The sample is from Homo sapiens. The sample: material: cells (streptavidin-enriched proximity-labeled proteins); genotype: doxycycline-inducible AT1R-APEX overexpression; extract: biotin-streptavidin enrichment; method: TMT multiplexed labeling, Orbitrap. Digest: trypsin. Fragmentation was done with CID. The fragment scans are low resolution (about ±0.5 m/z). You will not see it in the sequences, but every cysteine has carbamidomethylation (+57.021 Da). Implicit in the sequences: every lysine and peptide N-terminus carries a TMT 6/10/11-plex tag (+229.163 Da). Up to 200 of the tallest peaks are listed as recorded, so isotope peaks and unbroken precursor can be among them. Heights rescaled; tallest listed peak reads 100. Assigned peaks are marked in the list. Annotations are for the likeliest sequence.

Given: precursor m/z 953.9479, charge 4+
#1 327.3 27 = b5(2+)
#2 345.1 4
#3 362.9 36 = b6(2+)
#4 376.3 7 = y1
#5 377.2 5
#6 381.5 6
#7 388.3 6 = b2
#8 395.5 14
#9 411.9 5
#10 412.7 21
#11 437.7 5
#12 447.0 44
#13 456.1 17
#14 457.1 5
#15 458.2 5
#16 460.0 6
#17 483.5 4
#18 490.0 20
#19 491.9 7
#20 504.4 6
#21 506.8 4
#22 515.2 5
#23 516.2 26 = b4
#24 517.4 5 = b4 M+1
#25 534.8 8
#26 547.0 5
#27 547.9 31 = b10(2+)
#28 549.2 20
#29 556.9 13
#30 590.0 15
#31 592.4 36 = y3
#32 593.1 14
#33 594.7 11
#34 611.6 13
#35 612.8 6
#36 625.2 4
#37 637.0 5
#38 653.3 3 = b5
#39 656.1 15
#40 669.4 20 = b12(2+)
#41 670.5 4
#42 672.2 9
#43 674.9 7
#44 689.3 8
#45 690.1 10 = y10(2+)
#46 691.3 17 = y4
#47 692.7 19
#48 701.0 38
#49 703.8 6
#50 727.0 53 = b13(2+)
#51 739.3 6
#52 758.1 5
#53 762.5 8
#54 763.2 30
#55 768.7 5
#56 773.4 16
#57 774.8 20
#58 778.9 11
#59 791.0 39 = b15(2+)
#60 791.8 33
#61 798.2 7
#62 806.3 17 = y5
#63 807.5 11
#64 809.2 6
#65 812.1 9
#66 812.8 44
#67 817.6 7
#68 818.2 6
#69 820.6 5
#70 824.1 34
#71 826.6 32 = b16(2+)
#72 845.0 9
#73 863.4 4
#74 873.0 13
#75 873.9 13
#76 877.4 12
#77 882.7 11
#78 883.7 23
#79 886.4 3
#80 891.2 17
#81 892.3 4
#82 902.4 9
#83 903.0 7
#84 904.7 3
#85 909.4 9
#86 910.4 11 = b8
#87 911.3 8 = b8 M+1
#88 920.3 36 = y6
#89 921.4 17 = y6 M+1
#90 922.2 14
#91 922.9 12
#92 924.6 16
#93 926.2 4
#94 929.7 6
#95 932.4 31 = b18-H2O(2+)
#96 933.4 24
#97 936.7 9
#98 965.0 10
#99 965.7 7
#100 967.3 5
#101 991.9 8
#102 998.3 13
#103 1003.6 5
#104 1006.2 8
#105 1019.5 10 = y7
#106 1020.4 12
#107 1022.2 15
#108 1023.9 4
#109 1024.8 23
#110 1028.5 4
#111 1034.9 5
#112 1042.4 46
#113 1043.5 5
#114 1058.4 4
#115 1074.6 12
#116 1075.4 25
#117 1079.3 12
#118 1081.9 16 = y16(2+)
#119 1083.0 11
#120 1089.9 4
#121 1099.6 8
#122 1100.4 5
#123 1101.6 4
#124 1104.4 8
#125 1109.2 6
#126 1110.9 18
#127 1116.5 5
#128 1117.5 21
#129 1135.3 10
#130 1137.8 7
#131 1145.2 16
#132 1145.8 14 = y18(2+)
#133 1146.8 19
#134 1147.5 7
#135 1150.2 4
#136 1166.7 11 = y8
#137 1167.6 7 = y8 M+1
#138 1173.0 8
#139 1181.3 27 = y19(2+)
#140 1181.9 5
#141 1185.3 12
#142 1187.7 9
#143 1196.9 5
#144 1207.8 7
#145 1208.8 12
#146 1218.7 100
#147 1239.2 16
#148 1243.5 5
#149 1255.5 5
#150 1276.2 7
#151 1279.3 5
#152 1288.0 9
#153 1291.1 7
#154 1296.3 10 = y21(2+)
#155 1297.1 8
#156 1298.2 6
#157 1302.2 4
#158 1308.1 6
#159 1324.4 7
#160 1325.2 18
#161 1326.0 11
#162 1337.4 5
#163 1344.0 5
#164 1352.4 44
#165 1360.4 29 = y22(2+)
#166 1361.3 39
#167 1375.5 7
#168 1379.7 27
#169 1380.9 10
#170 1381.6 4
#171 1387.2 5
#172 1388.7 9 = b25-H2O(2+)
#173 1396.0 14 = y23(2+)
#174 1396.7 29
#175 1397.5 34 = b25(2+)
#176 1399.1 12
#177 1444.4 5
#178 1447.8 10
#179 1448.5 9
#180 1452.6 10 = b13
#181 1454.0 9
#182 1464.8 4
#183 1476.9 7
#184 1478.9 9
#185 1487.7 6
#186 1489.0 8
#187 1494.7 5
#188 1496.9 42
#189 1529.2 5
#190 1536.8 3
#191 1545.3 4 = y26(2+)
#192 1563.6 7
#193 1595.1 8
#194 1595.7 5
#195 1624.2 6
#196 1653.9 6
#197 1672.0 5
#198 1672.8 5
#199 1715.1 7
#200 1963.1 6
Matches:
  ASAGHAVSIAQDDAGADDWETDPDFVNDVSEK with a sodium ion in place of a proton (+21.982 Da); the site is not settled, 0.90
Protein match: Src substrate cortactin (CTTN, Q14247)
Observed mass: 3811.762 Da